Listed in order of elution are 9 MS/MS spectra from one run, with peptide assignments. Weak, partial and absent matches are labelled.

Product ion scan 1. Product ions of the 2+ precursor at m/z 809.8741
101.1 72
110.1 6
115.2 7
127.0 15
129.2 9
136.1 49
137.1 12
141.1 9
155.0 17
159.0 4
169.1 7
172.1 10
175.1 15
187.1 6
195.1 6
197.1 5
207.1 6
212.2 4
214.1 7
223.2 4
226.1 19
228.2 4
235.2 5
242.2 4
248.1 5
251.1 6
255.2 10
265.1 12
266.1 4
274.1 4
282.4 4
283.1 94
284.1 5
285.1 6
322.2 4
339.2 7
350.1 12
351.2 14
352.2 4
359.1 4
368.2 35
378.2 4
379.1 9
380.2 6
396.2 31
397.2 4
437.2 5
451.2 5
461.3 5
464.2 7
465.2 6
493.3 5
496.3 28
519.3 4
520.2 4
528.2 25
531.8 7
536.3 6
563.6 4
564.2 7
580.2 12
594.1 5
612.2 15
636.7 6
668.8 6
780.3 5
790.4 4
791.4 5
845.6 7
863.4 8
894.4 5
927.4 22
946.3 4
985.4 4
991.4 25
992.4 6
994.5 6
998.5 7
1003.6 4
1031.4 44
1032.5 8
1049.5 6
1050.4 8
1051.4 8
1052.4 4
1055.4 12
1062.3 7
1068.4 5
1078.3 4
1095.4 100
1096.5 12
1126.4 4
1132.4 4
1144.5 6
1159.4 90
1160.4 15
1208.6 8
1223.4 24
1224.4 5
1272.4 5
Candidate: not identified

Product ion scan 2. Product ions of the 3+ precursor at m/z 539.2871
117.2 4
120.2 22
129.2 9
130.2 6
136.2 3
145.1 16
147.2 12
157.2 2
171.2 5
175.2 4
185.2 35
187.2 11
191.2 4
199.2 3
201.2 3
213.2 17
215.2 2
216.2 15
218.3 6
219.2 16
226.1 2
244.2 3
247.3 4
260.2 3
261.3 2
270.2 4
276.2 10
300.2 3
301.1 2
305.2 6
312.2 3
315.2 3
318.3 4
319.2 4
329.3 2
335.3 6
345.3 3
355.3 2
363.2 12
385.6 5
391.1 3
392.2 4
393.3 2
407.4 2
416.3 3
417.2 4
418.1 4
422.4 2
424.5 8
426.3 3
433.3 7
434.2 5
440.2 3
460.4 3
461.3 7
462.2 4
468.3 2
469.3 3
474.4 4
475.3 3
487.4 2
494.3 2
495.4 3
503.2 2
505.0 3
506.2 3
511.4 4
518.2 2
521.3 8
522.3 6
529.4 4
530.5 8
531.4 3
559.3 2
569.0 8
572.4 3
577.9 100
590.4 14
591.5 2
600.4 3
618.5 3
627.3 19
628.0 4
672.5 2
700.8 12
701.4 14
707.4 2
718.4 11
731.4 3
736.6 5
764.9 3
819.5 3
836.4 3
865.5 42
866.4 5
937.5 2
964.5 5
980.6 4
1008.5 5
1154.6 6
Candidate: SGAFVPGIRPGEQ[Deamidated]TAK (prob. 95%)
Assigned peaks: 577.9 is y11++; 120.2 is immonium F; 627.3 is y12++; 145.1 is b2; 216.2 is b3; 147.2 is y1; 700.8 is y13++; 363.2 is b4; 129.2 is y1-H2O; 1154.6 is y11; 218.3 is y2; 731.4 is y7

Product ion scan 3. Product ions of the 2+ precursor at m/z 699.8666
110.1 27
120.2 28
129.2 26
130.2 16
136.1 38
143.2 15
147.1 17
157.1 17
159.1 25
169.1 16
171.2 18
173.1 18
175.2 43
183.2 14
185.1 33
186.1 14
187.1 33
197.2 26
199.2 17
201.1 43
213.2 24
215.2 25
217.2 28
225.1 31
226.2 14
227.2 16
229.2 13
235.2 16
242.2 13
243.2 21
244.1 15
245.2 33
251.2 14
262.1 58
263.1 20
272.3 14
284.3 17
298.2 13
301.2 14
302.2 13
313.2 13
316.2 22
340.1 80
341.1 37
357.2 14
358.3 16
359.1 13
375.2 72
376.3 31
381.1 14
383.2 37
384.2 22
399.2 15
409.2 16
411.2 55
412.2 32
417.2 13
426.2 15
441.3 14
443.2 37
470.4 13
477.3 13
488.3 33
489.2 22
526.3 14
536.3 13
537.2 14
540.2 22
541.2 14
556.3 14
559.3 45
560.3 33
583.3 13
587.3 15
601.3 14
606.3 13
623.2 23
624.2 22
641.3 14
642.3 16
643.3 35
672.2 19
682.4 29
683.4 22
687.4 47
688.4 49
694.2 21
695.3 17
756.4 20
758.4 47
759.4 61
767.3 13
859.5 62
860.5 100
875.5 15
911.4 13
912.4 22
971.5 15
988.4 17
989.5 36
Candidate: [Glu->pyro-Glu]-ELDAETAQAIISR (prob. 70%); something else (prob. 30%)
Assigned peaks: 340.1 is b3; 375.2 is y3; 859.5 is y8; 262.1 is y2; 411.2 is b4; 687.4 is y6; 758.4 is y7; 559.3 is y5; 175.2 is y1; 383.2 is a4; 488.3 is y4; 225.1 is b2; 197.2 is a2; 623.2 is b6-H2O; 540.2 is b5; 694.2 is b7-H2O; 988.4 is y9; 157.1 is y1-H2O; 971.5 is y9-NH3; 641.3 is b6; 357.2 is y3-H2O; 911.4 is b9

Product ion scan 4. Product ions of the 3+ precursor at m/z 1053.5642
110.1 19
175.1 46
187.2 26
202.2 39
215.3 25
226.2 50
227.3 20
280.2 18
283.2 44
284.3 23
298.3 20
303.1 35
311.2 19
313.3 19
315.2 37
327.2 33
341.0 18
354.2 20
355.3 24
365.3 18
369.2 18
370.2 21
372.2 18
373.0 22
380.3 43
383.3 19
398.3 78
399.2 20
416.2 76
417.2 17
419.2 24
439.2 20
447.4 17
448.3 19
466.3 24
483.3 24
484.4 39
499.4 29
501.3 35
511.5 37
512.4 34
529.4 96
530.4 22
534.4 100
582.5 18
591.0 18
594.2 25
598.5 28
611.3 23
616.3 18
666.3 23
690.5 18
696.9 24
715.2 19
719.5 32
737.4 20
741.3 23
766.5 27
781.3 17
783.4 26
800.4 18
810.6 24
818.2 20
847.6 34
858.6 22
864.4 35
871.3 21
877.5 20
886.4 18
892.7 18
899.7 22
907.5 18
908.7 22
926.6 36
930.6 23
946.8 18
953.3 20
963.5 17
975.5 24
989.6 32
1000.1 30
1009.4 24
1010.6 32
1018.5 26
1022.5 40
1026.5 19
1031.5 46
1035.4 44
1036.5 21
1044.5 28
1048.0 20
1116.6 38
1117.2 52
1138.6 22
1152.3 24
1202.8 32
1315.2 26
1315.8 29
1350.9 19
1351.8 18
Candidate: LTSNLPQTAPVSENANAVVIQYQGKPYVR with an M+1 precursor (prob. 99%)
Assigned peaks: 534.4 is y4; 529.4 is b5; 398.3 is b4-H2O; 416.2 is b4; 175.1 is y1; 1116.6 is y20++; 926.6 is b9; 847.6 is y7; 1010.6 is y8; 1202.8 is y22++; 719.5 is y6; 1018.5 is y18++; 1315.2 is y24++; 187.2 is a2; 215.3 is b2; 1152.3 is y21++; 810.6 is b16-H2O++; 530.4 is b5 iso1; 1138.6 is y9; 818.2 is y14++; 1350.9 is y11; 1351.8 is y11 iso1; 417.2 is b4 iso1

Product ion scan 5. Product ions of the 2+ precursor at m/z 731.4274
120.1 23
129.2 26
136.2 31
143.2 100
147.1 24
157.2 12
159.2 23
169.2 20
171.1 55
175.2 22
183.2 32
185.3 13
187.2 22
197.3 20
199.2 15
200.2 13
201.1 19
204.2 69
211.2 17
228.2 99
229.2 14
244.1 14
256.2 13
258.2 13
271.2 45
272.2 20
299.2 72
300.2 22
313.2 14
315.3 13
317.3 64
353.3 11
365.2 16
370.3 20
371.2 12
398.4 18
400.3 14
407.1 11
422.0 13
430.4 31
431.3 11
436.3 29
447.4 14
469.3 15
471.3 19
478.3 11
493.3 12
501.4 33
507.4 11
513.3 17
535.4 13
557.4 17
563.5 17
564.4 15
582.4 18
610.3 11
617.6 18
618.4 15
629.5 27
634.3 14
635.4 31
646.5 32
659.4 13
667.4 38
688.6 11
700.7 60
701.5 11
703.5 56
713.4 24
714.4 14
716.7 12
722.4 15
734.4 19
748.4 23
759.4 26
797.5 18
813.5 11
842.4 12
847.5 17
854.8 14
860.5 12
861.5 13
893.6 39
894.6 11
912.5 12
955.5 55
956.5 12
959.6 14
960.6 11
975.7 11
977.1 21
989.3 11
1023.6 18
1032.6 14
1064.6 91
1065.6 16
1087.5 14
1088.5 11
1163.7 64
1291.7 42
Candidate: AVGAVN[Ammonia-loss]GPIAQAILGK (prob. 70%); something else (prob. 30%)
Assigned peaks: 143.2 is a2; 228.2 is b3; 1064.6 is y11; 299.2 is b4; 204.2 is y2; 317.3 is y3; 1163.7 is y12; 700.7 is y7; 171.1 is b2; 271.2 is a4; 1291.7 is y14; 501.4 is y5; 646.5 is y14++; 430.4 is y4; 629.5 is y6; 129.2 is y1-H2O; 147.1 is y1; 187.2 is y2-NH3; 370.3 is a5; 398.4 is b5; 582.4 is y12++; 1065.6 is y11 iso1; 722.4 is precursor-H2O++; 1032.6 is b12; 535.4 is b7-NH3; 478.3 is b6-NH3; 813.5 is y8; 701.5 is y7 iso1; 431.3 is y4 iso1

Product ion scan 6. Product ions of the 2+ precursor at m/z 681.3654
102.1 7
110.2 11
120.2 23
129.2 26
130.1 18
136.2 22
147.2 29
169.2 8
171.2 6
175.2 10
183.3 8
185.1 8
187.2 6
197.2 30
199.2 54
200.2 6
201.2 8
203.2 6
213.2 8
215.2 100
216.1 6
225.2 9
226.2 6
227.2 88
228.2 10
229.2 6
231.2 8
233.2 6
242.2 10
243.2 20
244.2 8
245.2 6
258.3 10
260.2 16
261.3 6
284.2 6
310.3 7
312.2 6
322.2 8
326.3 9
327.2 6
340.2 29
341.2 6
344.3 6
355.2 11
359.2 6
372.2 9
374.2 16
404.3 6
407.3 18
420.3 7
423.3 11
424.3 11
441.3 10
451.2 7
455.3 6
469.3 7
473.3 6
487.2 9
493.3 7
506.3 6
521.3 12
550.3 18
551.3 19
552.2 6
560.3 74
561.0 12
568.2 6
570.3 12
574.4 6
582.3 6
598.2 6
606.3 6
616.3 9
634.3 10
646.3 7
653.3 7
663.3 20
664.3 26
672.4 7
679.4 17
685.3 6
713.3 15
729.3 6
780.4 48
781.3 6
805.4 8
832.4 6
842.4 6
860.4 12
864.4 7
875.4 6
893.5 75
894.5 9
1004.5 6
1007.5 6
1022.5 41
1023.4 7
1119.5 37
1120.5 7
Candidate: ELPELTEE[Methyl]FIK (prob. 85%); something else (prob. 15%)
Assigned peaks: 215.2 is a2; 893.5 is y7; 560.3 is y9++; 780.4 is y6; 1022.5 is y8; 1119.5 is y9; 147.2 is y1; 340.2 is b3 or y5++; 120.2 is immonium F; 243.2 is b2 or y2-NH3; 550.3 is y4; 407.3 is y3; 679.4 is y5; 260.2 is y2; 441.3 is a4; 242.2 is y2-H2O; 894.5 is y7 iso1; 225.2 is b2-H2O; 322.2 is b3-H2O; 451.2 is b4-H2O; 469.3 is b4; 1120.5 is y9 iso1; 102.1 is a1; 672.4 is precursor-H2O++; 1023.4 is y8 iso1; 1004.5 is y8-H2O; 781.3 is y6 iso1; 582.3 is b5; 312.2 is a3; 875.4 is y7-H2O

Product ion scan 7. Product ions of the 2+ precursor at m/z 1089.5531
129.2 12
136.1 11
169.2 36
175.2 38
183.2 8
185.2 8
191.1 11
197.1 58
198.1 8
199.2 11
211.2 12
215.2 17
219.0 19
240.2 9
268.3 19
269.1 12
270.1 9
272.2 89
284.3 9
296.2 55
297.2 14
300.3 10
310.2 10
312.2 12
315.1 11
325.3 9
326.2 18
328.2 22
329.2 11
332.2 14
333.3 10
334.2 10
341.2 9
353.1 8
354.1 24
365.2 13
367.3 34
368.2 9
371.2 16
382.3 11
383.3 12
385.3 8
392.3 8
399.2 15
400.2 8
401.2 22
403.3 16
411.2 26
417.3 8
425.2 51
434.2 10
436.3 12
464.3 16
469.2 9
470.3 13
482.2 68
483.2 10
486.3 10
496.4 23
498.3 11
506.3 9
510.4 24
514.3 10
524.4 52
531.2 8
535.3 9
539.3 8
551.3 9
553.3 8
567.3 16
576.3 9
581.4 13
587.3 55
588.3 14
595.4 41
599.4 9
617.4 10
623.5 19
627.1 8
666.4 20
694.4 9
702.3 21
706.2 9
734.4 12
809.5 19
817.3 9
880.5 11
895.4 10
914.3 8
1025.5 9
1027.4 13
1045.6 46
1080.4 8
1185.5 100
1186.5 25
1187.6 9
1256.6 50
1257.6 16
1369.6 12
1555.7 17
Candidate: VDLPVVADIAPE[Methyl]QDDSVEPR (prob. 85%); something else (prob. 15%)
Assigned peaks: 1185.5 is y10; 272.2 is y2; 482.2 is y4-H2O; 197.1 is b2-H2O; 587.3 is y5; 524.4 is b5; 425.2 is b4; 1256.6 is y11; 595.4 is a6; 175.2 is y1; 1186.5 is y10 iso1; 496.4 is a5; 328.2 is b3; 401.2 is y3; 702.3 is y6; 666.4 is a7; 809.5 is b8; 623.5 is b6; 1555.7 is y14; 215.2 is b2; 1257.6 is y11 iso1; 588.3 is y5 iso1; 1369.6 is y12; 310.2 is b3-H2O; 300.3 is a3; 817.3 is y7; 506.3 is b5-H2O; 694.4 is b7; 1080.4 is precursor-H2O++

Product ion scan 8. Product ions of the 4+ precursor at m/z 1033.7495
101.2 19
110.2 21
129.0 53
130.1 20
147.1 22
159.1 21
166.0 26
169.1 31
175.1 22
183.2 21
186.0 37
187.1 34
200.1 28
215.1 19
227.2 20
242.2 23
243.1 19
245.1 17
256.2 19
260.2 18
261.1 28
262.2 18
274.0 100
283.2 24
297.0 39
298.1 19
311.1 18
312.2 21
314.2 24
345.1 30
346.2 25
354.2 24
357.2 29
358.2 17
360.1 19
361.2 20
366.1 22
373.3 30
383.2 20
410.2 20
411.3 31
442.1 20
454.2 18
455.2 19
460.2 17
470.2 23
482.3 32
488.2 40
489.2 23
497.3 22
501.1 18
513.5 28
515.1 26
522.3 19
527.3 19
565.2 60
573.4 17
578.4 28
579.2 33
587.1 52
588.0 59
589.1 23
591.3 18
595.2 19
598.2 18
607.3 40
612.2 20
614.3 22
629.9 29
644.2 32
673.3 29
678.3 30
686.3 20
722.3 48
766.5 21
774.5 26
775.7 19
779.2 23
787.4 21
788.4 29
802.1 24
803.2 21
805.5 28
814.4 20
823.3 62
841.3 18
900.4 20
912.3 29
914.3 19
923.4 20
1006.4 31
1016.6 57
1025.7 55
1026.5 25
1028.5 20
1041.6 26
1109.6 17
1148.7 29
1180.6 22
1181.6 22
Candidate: TGDVDGKPAAGGMLLQVM[Oxidation]PAQNAQAEDFDHLAM[Dioxidation]LTETIK (prob. 30%); TGDVDGKPAAGGM[Oxidation]LLQVMPAQNAQAEDFDHLAM[Dioxidation]LTETIK (prob. 30%); TGDVDGKPAAGGM[Oxidation]LLQVM[Dioxidation]PAQNAQAEDFDHLAMLTETIK (prob. 25%); something else (prob. 15%)
Same sequence; the site is what is uncertain.
Assigned peaks under the best match: 274.0 is b3; 823.3 is b9-H2O; 129.0 is y1-H2O; 488.2 is b5; 579.2 is b13++; 373.3 is b4; 673.3 is b7; 912.3 is b10; 242.2 is y2-H2O; 147.1 is y1; 110.2 is immonium H; 159.1 is b2; 361.2 is y3; 260.2 is y2; 841.3 is b9; 591.3 is y5

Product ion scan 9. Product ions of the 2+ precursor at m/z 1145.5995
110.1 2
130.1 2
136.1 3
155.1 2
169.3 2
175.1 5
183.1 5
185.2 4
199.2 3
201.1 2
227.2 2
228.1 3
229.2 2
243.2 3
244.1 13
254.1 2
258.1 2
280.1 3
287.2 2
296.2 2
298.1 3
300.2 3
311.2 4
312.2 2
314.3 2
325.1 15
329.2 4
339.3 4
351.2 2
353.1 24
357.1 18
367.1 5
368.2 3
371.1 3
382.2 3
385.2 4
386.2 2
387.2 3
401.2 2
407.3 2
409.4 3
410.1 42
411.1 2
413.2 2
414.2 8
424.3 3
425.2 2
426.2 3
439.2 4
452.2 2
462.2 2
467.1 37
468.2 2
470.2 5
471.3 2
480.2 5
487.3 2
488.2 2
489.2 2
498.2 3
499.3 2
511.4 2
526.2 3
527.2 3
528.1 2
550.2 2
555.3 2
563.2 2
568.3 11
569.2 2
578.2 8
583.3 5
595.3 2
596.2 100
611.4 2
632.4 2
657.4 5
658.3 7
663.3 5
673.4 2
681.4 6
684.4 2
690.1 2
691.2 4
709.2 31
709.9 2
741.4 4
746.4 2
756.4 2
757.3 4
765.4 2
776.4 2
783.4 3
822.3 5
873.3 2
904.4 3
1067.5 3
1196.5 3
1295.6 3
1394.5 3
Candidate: [Acetyl]-ASPSLLDGIVVEYYGTPTPLR (prob. 40%); something else (prob. 60%)
Assigned peaks: 357.1 is a4; 480.2 is b5-H2O; 175.1 is y1; 183.1 is b2-H2O; 470.2 is a5; 741.4 is y7; 280.1 is b3-H2O; 904.4 is y8; 1196.5 is y10; 498.2 is b5; 298.1 is b3; 1067.5 is y9; 1295.6 is y11; 136.1 is immonium Y; 783.4 is b8; 765.4 is b8-H2O

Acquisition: Species sampled: Salmonella phage SPN3US. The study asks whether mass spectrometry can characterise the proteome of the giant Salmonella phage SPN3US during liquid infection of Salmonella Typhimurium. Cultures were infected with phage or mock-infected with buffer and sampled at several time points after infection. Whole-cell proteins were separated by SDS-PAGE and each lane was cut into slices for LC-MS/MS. The sample: material: cells; medium: M9CA medium with glucose. The digestion used trypsin. Acquired on Orbitrap Fusion Lumos. The fragment scans are low resolution (about ±0.5 m/z).